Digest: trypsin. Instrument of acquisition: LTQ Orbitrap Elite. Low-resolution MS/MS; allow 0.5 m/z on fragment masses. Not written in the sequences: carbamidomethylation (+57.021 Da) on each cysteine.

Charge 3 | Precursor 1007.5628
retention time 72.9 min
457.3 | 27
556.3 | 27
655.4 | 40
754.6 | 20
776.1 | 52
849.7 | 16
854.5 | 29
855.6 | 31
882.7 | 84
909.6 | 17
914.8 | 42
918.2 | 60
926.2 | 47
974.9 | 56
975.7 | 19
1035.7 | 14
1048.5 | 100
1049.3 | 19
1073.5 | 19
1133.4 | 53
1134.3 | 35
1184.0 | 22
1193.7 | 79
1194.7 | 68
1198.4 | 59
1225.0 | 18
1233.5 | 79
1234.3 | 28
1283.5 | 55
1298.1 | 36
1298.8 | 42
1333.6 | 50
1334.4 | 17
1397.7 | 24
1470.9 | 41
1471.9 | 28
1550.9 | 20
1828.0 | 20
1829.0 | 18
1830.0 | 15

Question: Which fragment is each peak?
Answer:
457.3,y4
655.4,y6
754.6,y7
855.6,y8
1193.7,y11
1550.9,y14
776.1,y14^2
854.5,y15^2
882.7,y16^2
918.2,y17^2
974.9,y18^2
1048.5,y19^2
1133.4,y21^2
1298.1,y24^2
1333.6,y25^2
1397.7,y26^2
1073.5,b10
1470.9,b14
1828.0,b17
914.8,b17^2
1184.0,b22^2
556.3,b5 or y5
1233.5,y23^2 or b23^2
1194.7,y11 isotope
1471.9,b14 isotope
1829.0,b17 isotope

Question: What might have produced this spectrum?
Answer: LNQAEAEGIFLAGRPFIPLQTVVVPQGR [very strong]

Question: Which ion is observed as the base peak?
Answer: Ion: y19^2. m/z: 1048.5. Corresponds to the last 19 residues (FLAGRPFIPLQTVVVPQGR), charge 2+.

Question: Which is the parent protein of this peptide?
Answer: 50S ribosomal protein L16, putative (Tb07.5F10.790, Q57UM6), residues 132 to 159.